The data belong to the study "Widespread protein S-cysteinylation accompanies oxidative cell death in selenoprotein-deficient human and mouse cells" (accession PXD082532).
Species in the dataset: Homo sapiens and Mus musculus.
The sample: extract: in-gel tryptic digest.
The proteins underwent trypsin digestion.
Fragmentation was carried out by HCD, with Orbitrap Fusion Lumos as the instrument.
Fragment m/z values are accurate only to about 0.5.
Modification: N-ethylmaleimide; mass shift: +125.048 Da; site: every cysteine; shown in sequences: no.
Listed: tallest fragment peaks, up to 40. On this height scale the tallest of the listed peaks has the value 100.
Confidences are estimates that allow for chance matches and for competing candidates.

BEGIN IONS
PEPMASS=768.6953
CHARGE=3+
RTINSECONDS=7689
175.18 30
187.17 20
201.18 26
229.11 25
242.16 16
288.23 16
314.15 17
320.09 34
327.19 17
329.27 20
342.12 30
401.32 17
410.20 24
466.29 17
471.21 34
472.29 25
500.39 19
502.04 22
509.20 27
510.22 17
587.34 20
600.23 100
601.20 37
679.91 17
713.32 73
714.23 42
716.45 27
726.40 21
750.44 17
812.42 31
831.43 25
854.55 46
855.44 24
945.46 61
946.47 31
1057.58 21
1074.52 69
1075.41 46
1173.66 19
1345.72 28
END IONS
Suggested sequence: CLEELVFGDVENDEDALLR
Match confidence: confident
Mods: only the fixed ones
Chemical formula: C99H154N24O37S
Calculated monoisotopic mass: 2303.0627 Da
Mass error: +0.6 ppm
Explained intensity: 67%
Cleavages seen: 16 of 18
Species: Homo sapiens
Peak labels:
- 175.18: y1
- 201.18: y3 2+ or a1
- 288.23: y2
- 314.15: a2
- 342.12: b2
- 401.32: y3
- 471.21: b3
- 472.29: y4
- 587.34: y5
- 600.23: b4
- 601.20: b4 isotope
- 713.32: b5
- 714.23: b5 isotope
- 716.45: y6
- 812.42: b6
- 831.43: y7
- 945.46: y8
- 946.47: y8 isotope
- 1074.52: y9
- 1075.41: y9 isotope
- 1173.66: y10
- 1345.72: y12